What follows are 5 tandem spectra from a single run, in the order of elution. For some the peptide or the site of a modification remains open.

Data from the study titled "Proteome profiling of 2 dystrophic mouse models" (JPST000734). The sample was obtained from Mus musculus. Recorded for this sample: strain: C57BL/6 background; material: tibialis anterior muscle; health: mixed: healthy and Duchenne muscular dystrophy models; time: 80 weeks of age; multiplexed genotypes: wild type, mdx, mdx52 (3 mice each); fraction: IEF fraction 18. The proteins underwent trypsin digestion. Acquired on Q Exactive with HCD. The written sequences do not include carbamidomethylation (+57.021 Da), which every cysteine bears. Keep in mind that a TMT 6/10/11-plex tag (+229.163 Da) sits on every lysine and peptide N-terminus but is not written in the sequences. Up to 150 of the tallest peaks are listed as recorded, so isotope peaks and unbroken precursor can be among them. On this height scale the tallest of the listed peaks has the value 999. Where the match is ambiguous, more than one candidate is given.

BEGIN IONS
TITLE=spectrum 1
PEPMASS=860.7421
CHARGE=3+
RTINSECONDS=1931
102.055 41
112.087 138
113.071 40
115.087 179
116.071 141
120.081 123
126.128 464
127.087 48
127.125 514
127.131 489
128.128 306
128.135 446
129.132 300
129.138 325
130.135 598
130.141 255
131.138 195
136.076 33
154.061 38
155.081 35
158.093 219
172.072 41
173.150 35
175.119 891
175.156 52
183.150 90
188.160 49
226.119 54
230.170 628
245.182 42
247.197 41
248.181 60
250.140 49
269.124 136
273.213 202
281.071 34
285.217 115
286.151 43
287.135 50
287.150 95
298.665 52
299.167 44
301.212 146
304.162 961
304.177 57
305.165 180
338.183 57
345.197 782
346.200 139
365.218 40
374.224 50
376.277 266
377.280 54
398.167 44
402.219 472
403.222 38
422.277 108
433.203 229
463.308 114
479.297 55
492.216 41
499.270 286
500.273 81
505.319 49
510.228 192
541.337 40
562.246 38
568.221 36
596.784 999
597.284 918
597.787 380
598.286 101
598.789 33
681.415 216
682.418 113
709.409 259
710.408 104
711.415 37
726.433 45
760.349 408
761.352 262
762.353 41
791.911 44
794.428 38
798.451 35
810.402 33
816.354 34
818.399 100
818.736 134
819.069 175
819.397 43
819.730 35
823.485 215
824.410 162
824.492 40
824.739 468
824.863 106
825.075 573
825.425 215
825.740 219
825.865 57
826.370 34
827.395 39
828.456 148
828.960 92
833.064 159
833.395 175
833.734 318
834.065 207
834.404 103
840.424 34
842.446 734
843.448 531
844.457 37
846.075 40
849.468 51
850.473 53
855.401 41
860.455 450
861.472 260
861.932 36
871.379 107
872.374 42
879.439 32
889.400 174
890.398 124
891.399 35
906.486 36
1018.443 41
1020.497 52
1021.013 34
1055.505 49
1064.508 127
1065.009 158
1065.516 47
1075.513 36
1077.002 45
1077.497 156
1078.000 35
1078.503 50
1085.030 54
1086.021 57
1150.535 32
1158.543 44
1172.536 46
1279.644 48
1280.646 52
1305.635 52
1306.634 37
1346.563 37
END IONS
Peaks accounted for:
| m/z | ion |
|---|---|
| 175.119 | y1 +R |
| 304.162 | y2 +E |
| 433.203 | y3 +E |
| 562.246 | y4 +E |
| 760.349 | y6 +PT |
| 596.784 | y9++ +FRE |
| 345.197 | b1 +D |
| 402.219 | b2 +G |
| 499.270 | b3 +P |
| 709.409 | b5 +PL |
| 158.093 | y1-NH3 |
| 286.151 | y2-H2O |
| 287.135 | y2-NH3 |
| 871.379 | y7-H2O |
| 1064.508 | b17-H2O++ |
| 374.224 | a2 |
| 681.415 | a5 |
| 127.087 | internal GP-CO |
| 155.081 | internal GP |
| 304.177 | internal FR |
| 365.218 | internal GPPL |
| 102.055 | imm. E |
| 112.087 | imm. R-NH3 |
| 120.081 | imm. F |
| 230.170 | intact tag |
| 126.128 | reporter ion |
| 127.125 | reporter ion |
| 127.131 | reporter ion |
| 128.128 | reporter ion |
| 128.135 | reporter ion |
| 129.132 | reporter ion |
| 129.138 | reporter ion |
| 130.135 | reporter ion |
| 130.141 | reporter ion |
| 131.138 | reporter ion |
| 305.165 | y2 isotope |
| 346.200 | b1 isotope |
| 403.222 | b2 isotope |
| 500.273 | b3 isotope |
| 597.284 | y9++ isotope |
| 597.787 | y9++ 2nd isotope |
| 598.286 | y9++ 3rd isotope |
| 682.418 | a5 isotope |
| 710.408 | b5 isotope |
| 711.415 | b5 2nd isotope |
| 761.352 | y6 isotope |
| 762.353 | y6 2nd isotope |
| 1065.009 | b17-H2O++ isotope |
| 1065.516 | b17-H2O++ 2nd isotope |
Peptide: DGPPLRGSN[Deamidated]M[Oxidation]DFREPTEEER picked at isotope +2 [80%] or DGPPLRGSNM[Oxidation]DFREPTEEER picked at isotope +3 [10%]
A deamidated peptide is hard to tell from a heavier isotope of the unmodified one.

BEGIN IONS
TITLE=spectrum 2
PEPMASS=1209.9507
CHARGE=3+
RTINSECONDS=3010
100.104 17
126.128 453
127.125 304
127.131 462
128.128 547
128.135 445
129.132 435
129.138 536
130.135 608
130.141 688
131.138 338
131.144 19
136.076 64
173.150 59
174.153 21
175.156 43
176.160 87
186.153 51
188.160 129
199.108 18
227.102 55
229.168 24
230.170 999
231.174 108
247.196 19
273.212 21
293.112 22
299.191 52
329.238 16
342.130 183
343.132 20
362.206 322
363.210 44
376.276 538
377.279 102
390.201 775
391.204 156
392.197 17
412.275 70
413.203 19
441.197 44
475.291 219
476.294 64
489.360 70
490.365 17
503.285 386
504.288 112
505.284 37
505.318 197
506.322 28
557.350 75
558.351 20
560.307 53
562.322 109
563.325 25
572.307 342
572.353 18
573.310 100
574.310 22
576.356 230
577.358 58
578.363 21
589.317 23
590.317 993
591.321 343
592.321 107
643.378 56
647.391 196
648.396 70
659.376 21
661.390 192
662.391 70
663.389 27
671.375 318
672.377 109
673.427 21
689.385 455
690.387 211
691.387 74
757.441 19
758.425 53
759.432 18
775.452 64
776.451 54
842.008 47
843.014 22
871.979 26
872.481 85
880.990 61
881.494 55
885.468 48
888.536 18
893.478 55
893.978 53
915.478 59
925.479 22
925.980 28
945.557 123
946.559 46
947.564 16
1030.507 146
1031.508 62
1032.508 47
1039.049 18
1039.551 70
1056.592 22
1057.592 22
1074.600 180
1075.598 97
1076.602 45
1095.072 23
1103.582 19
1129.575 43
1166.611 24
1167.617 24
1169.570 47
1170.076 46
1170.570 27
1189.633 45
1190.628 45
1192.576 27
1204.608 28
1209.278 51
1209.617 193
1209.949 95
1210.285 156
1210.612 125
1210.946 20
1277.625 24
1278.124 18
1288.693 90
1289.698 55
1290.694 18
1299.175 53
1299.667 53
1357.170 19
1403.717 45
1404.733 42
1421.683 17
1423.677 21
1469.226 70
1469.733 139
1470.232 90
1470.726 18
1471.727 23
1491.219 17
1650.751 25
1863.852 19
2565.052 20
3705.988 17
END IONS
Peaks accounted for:
| m/z | ion |
|---|---|
| 376.276 | y1 +K |
| 505.318 | y2 +E |
| 576.356 | y3 +A |
| 647.391 | y4 +A |
| 775.452 | y5 +Q |
| 888.536 | y6 +L |
| 945.557 | y7 +G |
| 1074.600 | y8 +E |
| 1189.633 | y9 +D |
| 1288.693 | y10 +V |
| 1403.717 | y11 +D |
| 880.990 | y12++ +K |
| 1039.049 | y15++ +GCV |
| 1469.226 | y22++ |
| 390.201 | b1 +C |
| 503.285 | b2 +I |
| 590.317 | b3 +S |
| 689.385 | b4 +V |
| 915.478 | b6 +PE |
| 1030.507 | b7 +D |
| 1129.575 | b8 +V |
| 1421.683 | b10 +YE |
| 1169.570 | b16++ |
| 757.441 | y5-H2O |
| 758.425 | y5-NH3 |
| 1056.592 | y8-H2O |
| 872.481 | y12-NH3++ |
| 572.307 | b3-H2O |
| 671.375 | b4-H2O |
| 362.206 | a1 |
| 475.291 | a2 |
| 562.322 | a3 |
| 661.390 | a4 |
| 1209.278 | precursor+++ |
| 199.108 | internal PE-CO |
| 227.102 | internal PE |
| 293.112 | internal YE |
| 342.130 | internal PED |
| 413.203 | internal SVPE |
| 441.197 | internal VPED |
| 136.076 | imm. Y |
| 230.170 | intact tag |
| 126.128 | reporter ion |
| 127.125 | reporter ion |
| 127.131 | reporter ion |
| 128.128 | reporter ion |
| 128.135 | reporter ion |
| 129.132 | reporter ion |
| 129.138 | reporter ion |
| 130.135 | reporter ion |
| 130.141 | reporter ion |
| 131.138 | reporter ion |
| 131.144 | reporter ion |
| 231.174 | intact tag isotope |
| 343.132 | internal PED isotope |
| 363.210 | a1 isotope |
| 377.279 | y1 isotope |
| 391.204 | b1 isotope |
| 476.294 | a2 isotope |
| 504.288 | b2 isotope |
| 506.322 | y2 isotope |
| 563.325 | a3 isotope |
| 573.310 | b3-H2O isotope |
| 574.310 | b3-H2O 2nd isotope |
| 577.358 | y3 isotope |
| 578.363 | y3 2nd isotope |
| 591.321 | b3 isotope |
| 592.321 | b3 2nd isotope |
| 648.396 | y4 isotope |
| 662.391 | a4 isotope |
| 663.389 | a4 2nd isotope |
| 672.377 | b4-H2O isotope |
| 690.387 | b4 isotope |
| 691.387 | b4 2nd isotope |
| 759.432 | y5-NH3 isotope |
| 776.451 | y5 isotope |
| 881.494 | y12++ isotope |
| 946.559 | y7 isotope |
| 947.564 | y7 2nd isotope |
| 1031.508 | b7 isotope |
| 1032.508 | b7 2nd isotope |
| 1039.551 | y15++ isotope |
| 1057.592 | y8-H2O isotope |
| 1075.598 | y8 isotope |
| 1076.602 | y8 2nd isotope |
| 1170.076 | b16++ isotope |
| 1170.570 | b16++ 2nd isotope |
| 1190.628 | y9 isotope |
| 1209.617 | precursor+++ isotope |
| 1209.949 | precursor+++ 2nd isotope |
| 1210.285 | precursor+++ 3rd isotope |
| 1289.698 | y10 isotope |
| 1290.694 | y10 2nd isotope |
| 1404.733 | y11 isotope |
| 1469.733 | y22++ isotope |
| 1470.232 | y22++ 2nd isotope |
| 1470.726 | y22++ 3rd isotope |
Peptide: CISVPEDVYEQGCVKDVDEGLQAAEK picked at isotope +2 [95%]
Formula: C147[13C]12H256N35[15N]3O53S2; Theoretical neutral mass: 3624.8260 Da; Matched intensity: 89%; Organism: Mus musculus; Residues whose order the peaks leave open: P5-E6, Y9-E10, G12-V14

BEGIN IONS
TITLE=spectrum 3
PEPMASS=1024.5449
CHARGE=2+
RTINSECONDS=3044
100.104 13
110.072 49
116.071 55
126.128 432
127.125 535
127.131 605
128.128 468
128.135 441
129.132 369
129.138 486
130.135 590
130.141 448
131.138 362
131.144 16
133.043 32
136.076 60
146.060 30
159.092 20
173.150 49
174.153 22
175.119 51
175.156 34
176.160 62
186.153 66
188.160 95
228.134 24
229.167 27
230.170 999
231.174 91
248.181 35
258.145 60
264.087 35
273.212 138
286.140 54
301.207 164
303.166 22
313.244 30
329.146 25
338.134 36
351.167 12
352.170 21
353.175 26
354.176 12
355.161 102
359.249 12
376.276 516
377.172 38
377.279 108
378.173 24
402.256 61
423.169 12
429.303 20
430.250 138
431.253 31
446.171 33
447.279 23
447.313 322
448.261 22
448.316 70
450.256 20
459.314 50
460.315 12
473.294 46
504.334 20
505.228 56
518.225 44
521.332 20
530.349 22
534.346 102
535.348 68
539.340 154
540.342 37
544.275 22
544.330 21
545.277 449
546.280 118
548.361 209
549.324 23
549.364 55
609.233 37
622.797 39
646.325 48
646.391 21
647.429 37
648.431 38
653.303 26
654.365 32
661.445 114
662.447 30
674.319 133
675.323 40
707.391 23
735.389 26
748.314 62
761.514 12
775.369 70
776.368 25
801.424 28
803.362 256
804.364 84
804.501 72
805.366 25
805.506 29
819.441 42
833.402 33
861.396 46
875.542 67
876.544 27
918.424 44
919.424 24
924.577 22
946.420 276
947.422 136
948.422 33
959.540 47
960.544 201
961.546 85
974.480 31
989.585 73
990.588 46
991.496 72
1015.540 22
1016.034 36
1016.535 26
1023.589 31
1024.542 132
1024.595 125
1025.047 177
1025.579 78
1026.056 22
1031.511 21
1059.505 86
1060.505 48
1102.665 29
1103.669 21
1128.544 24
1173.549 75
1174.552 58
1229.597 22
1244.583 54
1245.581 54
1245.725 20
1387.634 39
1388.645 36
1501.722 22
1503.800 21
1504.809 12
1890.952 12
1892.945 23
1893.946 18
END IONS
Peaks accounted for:
| m/z | ion |
|---|---|
| 376.276 | y1 +K |
| 447.313 | y2 +A |
| 548.361 | y3 +T |
| 661.445 | y4 +L |
| 804.501 | y5 +E[Methyl] |
| 875.542 | y6 +A |
| 989.585 | y7 +N |
| 1102.665 | y8 +I |
| 1245.725 | y9 +E[Methyl] |
| 1503.800 | y11 +EE |
| 301.207 | b1 +A |
| 430.250 | b2 +E |
| 545.277 | b3 +D |
| 674.319 | b4 +E |
| 803.362 | b5 +E |
| 946.420 | b6 +E[Methyl] |
| 1059.505 | b7 +I |
| 1173.549 | b8 +N |
| 1244.583 | b9 +A |
| 1387.634 | b10 +E[Methyl] |
| 359.249 | y1-NH3 |
| 429.303 | y2-H2O |
| 530.349 | y3-H2O |
| 273.212 | a1 |
| 402.256 | a2 |
| 646.325 | a4 |
| 775.369 | a5 |
| 918.424 | a6 |
| 1031.511 | a7 |
| 1015.540 | precursor-H2O++ |
| 1016.034 | precursor-NH3++ |
| 1024.542 | precursor++ |
| 228.134 | internal IN |
| 329.146 | internal NAE[Methyl] |
| 230.170 | intact tag |
| 126.128 | reporter ion |
| 127.125 | reporter ion |
| 127.131 | reporter ion |
| 128.128 | reporter ion |
| 128.135 | reporter ion |
| 129.132 | reporter ion |
| 129.138 | reporter ion |
| 130.135 | reporter ion |
| 130.141 | reporter ion |
| 131.138 | reporter ion |
| 131.144 | reporter ion |
| 231.174 | intact tag isotope |
| 377.279 | y1 isotope |
| 431.253 | b2 isotope |
| 448.316 | y2 isotope |
| 546.280 | b3 isotope |
| 549.364 | y3 isotope |
| 662.447 | y4 isotope |
| 675.323 | b4 isotope |
| 776.368 | a5 isotope |
| 804.364 | b5 isotope |
| 805.366 | b5 2nd isotope |
| 805.506 | y5 isotope |
| 876.544 | y6 isotope |
| 919.424 | a6 isotope |
| 947.422 | b6 isotope |
| 948.422 | b6 2nd isotope |
| 990.588 | y7 isotope |
| 1016.535 | precursor-NH3++ isotope |
| 1025.047 | precursor++ isotope |
| 1060.505 | b7 isotope |
| 1103.669 | y8 isotope |
| 1174.552 | b8 isotope |
| 1245.581 | b9 isotope |
| 1388.645 | b10 isotope |
| 1504.809 | y11 isotope |
Peptide: AEDEEE[Methyl]INAE[Methyl]LTAK [90%]
Formula: C82[13C]8H148N18[15N]2O33; Theoretical neutral mass: 2047.0727 Da; Precursor mass error: +1.3 ppm; Matched intensity: 77%; Residues whose order the peaks leave open: none

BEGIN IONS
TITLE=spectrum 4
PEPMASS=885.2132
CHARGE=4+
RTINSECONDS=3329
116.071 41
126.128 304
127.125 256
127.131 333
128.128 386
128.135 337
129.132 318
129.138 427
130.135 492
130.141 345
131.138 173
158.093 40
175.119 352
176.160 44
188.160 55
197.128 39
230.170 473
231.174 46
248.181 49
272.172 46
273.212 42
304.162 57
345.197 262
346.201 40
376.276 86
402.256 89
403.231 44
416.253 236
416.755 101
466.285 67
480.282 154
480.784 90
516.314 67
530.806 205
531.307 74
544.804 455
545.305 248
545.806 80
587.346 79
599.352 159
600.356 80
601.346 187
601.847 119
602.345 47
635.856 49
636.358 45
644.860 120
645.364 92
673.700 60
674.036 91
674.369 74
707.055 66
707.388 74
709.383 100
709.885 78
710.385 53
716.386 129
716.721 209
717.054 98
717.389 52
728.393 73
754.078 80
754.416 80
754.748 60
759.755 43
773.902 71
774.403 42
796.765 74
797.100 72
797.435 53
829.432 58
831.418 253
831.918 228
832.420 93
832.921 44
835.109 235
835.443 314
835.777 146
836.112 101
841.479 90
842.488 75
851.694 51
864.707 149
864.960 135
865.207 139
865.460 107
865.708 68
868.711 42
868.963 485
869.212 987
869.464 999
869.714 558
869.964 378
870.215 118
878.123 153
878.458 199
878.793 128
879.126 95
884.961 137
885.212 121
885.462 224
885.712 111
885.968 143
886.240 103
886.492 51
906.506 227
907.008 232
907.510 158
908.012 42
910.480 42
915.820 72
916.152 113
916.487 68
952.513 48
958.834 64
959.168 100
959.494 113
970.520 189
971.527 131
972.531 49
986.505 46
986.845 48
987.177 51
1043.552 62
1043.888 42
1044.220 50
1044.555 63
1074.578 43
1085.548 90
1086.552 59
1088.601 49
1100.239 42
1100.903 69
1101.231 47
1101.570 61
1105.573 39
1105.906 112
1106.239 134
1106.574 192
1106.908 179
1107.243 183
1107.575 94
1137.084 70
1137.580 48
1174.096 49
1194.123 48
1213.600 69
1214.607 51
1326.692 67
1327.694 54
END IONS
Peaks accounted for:
| m/z | ion |
|---|---|
| 175.119 | y1 +R |
| 304.162 | y2 +E |
| 403.231 | y3 +V |
| 516.314 | y4 +L |
| 345.197 | b1 +D |
| 416.253 | b3++ +KE |
| 480.282 | b4++ +Q |
| 1088.601 | b5 +E |
| 544.804 | b5++ |
| 601.346 | b6++ +L |
| 644.860 | b7++ +S |
| 709.383 | b8++ +E |
| 773.902 | b9++ +E |
| 831.418 | b10++ +D |
| 673.700 | b11+++ +K |
| 716.386 | b12+++ +Q |
| 754.078 | b13+++ +L |
| 796.765 | b14+++ +Q |
| 835.109 | b15+++ +D |
| 878.123 | b16+++ +E |
| 915.820 | b17+++ +L |
| 958.834 | b18+++ +E |
| 158.093 | y1-NH3 |
| 599.352 | y5-CH4SO |
| 728.393 | y6-CH4SO |
| 841.479 | y7-CH4SO |
| 970.520 | y8-CH4SO |
| 1085.548 | y9-CH4SO |
| 1213.600 | y10-CH4SO |
| 1326.692 | y11-CH4SO |
| 635.856 | b7-H2O++ |
| 868.963 | precursor-CH4SO++++ |
| 884.961 | precursor++++ |
| 230.170 | intact tag |
| 126.128 | reporter ion |
| 127.125 | reporter ion |
| 127.131 | reporter ion |
| 128.128 | reporter ion |
| 128.135 | reporter ion |
| 129.132 | reporter ion |
| 129.138 | reporter ion |
| 130.135 | reporter ion |
| 130.141 | reporter ion |
| 131.138 | reporter ion |
| 231.174 | intact tag isotope |
| 346.201 | b1 isotope |
| 416.755 | b3++ isotope |
| 480.784 | b4++ isotope |
| 545.305 | b5++ isotope |
| 545.806 | b5++ 2nd isotope |
| 600.356 | y5-CH4SO isotope |
| 601.847 | b6++ isotope |
| 602.345 | b6++ 2nd isotope |
| 636.358 | b7-H2O++ isotope |
| 645.364 | b7++ isotope |
| 674.036 | b11+++ isotope |
| 674.369 | b11+++ 2nd isotope |
| 709.885 | b8++ isotope |
| 710.385 | b8++ 2nd isotope |
| 716.721 | b12+++ isotope |
| 717.054 | b12+++ 2nd isotope |
| 717.389 | b12+++ 3rd isotope |
| 754.416 | b13+++ isotope |
| 754.748 | b13+++ 2nd isotope |
| 774.403 | b9++ isotope |
| 797.100 | b14+++ isotope |
| 797.435 | b14+++ 2nd isotope |
| 831.918 | b10++ isotope |
| 832.420 | b10++ 2nd isotope |
| 832.921 | b10++ 3rd isotope |
| 835.443 | b15+++ isotope |
| 835.777 | b15+++ 2nd isotope |
| 836.112 | b15+++ 3rd isotope |
| 842.488 | y7-CH4SO isotope |
| 869.212 | precursor-CH4SO++++ isotope |
| 869.464 | precursor-CH4SO++++ 2nd isotope |
| 869.714 | precursor-CH4SO++++ 3rd isotope |
| 878.458 | b16+++ isotope |
| 878.793 | b16+++ 2nd isotope |
| 879.126 | b16+++ 3rd isotope |
| 885.212 | precursor++++ isotope |
| 885.462 | precursor++++ 2nd isotope |
| 885.712 | precursor++++ 3rd isotope |
| 916.152 | b17+++ isotope |
| 916.487 | b17+++ 2nd isotope |
| 959.168 | b18+++ isotope |
| 959.494 | b18+++ 2nd isotope |
| 971.527 | y8-CH4SO isotope |
| 972.531 | y8-CH4SO 2nd isotope |
| 1086.552 | y9-CH4SO isotope |
| 1214.607 | y10-CH4SO isotope |
| 1327.694 | y11-CH4SO isotope |
Peptide: DKEQELSEEDKQLQDELEM[Oxidation]LVER picked at isotope +1 [99%]
Formula: C141[13C]12H253N34[15N]3O55S; Theoretical neutral mass: 3535.8172 Da; Matched intensity: 75%; Organism: Mus musculus; Residues whose order the peaks leave open: K2-E3

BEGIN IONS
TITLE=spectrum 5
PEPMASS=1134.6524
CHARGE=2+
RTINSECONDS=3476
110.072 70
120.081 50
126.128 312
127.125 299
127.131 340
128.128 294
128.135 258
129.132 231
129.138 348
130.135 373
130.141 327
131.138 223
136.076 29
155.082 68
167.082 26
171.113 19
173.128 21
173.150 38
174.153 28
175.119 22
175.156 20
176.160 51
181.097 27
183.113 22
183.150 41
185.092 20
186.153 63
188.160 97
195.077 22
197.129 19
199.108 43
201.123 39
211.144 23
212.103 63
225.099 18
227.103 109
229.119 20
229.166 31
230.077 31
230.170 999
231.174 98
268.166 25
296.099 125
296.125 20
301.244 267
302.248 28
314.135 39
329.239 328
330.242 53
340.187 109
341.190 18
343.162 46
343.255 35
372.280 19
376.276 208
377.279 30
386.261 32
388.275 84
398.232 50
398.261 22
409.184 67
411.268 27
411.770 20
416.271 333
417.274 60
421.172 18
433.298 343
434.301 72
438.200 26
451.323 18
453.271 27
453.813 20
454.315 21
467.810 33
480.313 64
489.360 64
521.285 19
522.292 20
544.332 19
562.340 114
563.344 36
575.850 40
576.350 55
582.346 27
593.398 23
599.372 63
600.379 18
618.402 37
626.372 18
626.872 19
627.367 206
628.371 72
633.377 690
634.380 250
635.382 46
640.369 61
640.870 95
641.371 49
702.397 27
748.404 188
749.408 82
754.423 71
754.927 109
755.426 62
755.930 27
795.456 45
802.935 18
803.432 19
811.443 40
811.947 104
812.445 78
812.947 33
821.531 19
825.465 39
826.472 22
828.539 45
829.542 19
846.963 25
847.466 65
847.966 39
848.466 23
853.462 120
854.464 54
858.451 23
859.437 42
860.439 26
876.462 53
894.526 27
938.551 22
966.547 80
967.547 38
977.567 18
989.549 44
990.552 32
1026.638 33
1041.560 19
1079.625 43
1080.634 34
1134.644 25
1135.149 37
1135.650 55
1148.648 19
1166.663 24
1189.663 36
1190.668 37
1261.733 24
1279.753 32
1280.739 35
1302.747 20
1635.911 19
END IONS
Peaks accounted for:
| m/z | ion |
|---|---|
| 376.276 | y1 +K |
| 433.298 | y2 +G |
| 562.340 | y3 +E |
| 633.377 | y4 +A |
| 748.404 | y5 +N[Deamidated] |
| 876.462 | y6 +Q |
| 989.549 | y7 +L |
| 1189.663 | y9 +SL |
| 1302.747 | y10 +L |
| 329.239 | b1 +V |
| 416.271 | b2 +S |
| 627.367 | b4 +PN |
| 853.462 | b6 +PE |
| 966.547 | b7 +L |
| 1079.625 | b8 +L |
| 1166.663 | b9 +S |
| 1279.753 | b10 +L |
| 1635.911 | b13 +LQN[Deamidated] |
| 544.332 | y3-H2O |
| 858.451 | y6-H2O |
| 859.437 | y6-NH3 |
| 398.261 | b2-H2O |
| 1148.648 | b9-H2O |
| 1261.733 | b10-H2O |
| 301.244 | a1 |
| 388.275 | a2 |
| 599.372 | a4 |
| 825.465 | a6 |
| 938.551 | a7 |
| 1134.644 | precursor++ |
| 167.082 | internal SP-H2O |
| 173.128 | internal LS-CO |
| 183.113 | internal LS-H2O |
| 185.092 | internal SP |
| 199.108 | internal PE-CO |
| 201.123 | internal LS |
| 212.103 | internal PN |
| 227.103 | internal PE |
| 340.187 | internal PEL |
| 438.200 | internal PNPE |
| 453.271 | internal PELL |
| 230.170 | intact tag |
| 126.128 | reporter ion |
| 127.125 | reporter ion |
| 127.131 | reporter ion |
| 128.128 | reporter ion |
| 128.135 | reporter ion |
| 129.132 | reporter ion |
| 129.138 | reporter ion |
| 130.135 | reporter ion |
| 130.141 | reporter ion |
| 131.138 | reporter ion |
| 231.174 | intact tag isotope |
| 302.248 | a1 isotope |
| 330.242 | b1 isotope |
| 341.190 | internal PEL isotope |
| 377.279 | y1 isotope |
| 417.274 | b2 isotope |
| 434.301 | y2 isotope |
| 563.344 | y3 isotope |
| 600.379 | a4 isotope |
| 628.371 | b4 isotope |
| 634.380 | y4 isotope |
| 635.382 | y4 2nd isotope |
| 749.408 | y5 isotope |
| 826.472 | a6 isotope |
| 854.464 | b6 isotope |
| 860.439 | y6-NH3 isotope |
| 967.547 | b7 isotope |
| 990.552 | y7 isotope |
| 1080.634 | b8 isotope |
| 1135.149 | precursor++ isotope |
| 1135.650 | precursor++ 2nd isotope |
| 1190.668 | y9 isotope |
Peptide: VSPNPELLSLLQN[Deamidated]AEGK [99%]
Formula: C95[13C]8H172N22[15N]2O32; Theoretical neutral mass: 2267.2779 Da; Precursor mass error: +5.5 ppm; Matched intensity: 76%; Organism: Mus musculus; Residues whose order the peaks leave open: P3-N4, P5-E6